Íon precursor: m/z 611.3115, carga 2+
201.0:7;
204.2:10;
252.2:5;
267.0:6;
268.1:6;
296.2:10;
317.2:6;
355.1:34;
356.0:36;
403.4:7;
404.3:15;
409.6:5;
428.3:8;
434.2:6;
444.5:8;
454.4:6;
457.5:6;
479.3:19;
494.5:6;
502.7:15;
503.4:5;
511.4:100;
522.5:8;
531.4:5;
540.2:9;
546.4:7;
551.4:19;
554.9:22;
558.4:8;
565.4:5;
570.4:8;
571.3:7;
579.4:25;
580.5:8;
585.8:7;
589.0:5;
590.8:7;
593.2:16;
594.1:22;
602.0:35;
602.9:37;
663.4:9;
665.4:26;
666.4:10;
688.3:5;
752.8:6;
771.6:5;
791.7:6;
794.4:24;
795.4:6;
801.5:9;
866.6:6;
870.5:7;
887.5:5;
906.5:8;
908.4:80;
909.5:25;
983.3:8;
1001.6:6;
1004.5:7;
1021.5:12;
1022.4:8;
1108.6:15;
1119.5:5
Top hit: ISINENM[Oxidation]SLGK - 99%
Chemical formula: C50H88N14O19S; Share of listed intensity explained: 54%; Backbone bonds with an ion: 9 of 10; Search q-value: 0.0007; Precursor neutral mass: 1220.608 Da; Order not shown by the fragments: G10-K11
Ion assignments: {"y2 +GK": 204.2, "y3 +L": 317.2, "y4 +S": 404.3, "y5 +M[Oxidation]": 551.4, "y6 +N": 665.4, "y7 +E": 794.4, "y8 +N": 908.4, "y9 +I": 1021.5, "y9++": 511.4, "y10 +S": 1108.6, "y10++": 554.9, "b2 +IS": 201.0, "b4 +IN": 428.3, "y9-NH3": 1004.5, "b3-H2O": 296.2, "b5-NH3": 540.2, "b7-NH3": 801.5, "b8-H2O": 887.5, "b9-NH3": 1001.6, "parent-H2O++": 602.0, "y6 M+1": 666.4, "y7 M+1": 795.4, "y8 M+1": 909.5, "y9 M+1": 1022.4}

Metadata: Sampled organism(s): Clostridioides difficile 050-P50-2011. The sample: material: cells (cytoplasmic proteome); genotype: wild type; treatment: high iron; dose: 15 µM iron; time: exponential growth phase; medium: Clostridium difficile minimal medium (CDMM). Protease for the digest: trypsin. Tandem mass spectra were obtained on LTQ Orbitrap Elite by means of CID fragmentation. MS2 resolution: low (0.5 m/z tolerance).